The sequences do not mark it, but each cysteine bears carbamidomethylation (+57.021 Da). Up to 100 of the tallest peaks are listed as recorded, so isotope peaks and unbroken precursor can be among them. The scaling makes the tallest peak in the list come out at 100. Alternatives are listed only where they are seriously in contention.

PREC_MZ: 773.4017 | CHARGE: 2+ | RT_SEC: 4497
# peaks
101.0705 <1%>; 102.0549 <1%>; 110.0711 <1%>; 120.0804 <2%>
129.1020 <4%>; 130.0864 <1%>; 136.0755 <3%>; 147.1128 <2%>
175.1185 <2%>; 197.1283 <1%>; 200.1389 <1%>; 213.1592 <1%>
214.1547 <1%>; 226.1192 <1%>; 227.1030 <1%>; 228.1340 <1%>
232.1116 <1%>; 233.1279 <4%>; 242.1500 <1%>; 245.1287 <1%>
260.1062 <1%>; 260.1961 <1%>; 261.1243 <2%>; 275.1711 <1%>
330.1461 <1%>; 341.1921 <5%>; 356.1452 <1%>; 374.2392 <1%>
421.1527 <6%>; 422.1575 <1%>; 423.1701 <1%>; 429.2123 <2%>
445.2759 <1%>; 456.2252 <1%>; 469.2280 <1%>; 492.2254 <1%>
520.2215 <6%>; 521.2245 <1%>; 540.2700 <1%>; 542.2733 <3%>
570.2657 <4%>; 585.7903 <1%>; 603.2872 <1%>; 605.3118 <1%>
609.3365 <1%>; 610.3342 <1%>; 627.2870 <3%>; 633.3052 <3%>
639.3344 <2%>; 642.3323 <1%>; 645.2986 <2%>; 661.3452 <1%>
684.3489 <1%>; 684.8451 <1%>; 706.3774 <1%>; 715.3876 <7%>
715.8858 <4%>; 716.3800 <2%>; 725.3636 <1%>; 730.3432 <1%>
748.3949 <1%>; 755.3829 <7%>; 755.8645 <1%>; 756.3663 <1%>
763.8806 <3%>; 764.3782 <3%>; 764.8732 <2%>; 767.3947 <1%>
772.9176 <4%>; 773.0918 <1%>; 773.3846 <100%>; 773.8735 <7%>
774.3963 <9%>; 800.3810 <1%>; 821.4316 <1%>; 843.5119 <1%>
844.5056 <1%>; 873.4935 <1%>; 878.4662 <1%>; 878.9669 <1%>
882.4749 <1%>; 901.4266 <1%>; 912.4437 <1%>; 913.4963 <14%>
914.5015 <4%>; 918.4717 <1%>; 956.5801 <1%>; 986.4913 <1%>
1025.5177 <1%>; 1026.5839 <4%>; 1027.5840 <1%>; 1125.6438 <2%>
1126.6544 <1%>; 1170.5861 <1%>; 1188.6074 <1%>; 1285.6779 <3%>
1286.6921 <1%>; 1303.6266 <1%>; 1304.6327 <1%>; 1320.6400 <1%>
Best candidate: PYCVIPEEIAVQK (near certain, 99%)
Mods: only the fixed ones
Calculated mass: 1544.7909 Da
Precursor error: -1.3 ppm
Bonds covered: 8 of 12
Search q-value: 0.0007
Measured neutral mass: 1544.789 Da
Order not shown by the fragments: P1-Y2, P6-I9
Labelled peaks:
- 147.1128: y(1)+
- 275.1711: y(2)+
- 374.2392: y(3)+
- 445.2759: y(4)+
- 913.4963: y(8)+
- 1026.5839: y(9)+
- 1125.6438: y(10)+
- 1285.6779: y(11)+
- 261.1243: b(2)+
- 421.1527: b(3)+
- 520.2215: b(4)+
- 633.3052: b(5)+
- 129.1020: y(1)-H2O+
- 130.0864: y(1)-NH3+
- 233.1279: a(2)+
- 492.2254: a(4)+
- 605.3118: a(5)+
- 356.1452: int PEE
- 423.1701: int YCV
- 469.2280: int IPEE
- 639.3344: int PEEIAV
- 101.0705: imm. Q
- 102.0549: imm. E
- 136.0755: imm. Y
- 422.1575: b(3)+ isotope
- 521.2245: b(4)+ isotope
- 914.5015: y(8)+ isotope
- 1027.5840: y(9)+ isotope
- 1126.6544: y(10)+ isotope
- 1286.6921: y(11)+ isotope

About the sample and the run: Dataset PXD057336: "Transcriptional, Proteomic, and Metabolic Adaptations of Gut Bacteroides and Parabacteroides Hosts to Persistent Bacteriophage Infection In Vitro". The peptides come from proteins digested with trypsin. Note that the data were acquired on Orbitrap Exploris 480 with HCD fragmentation.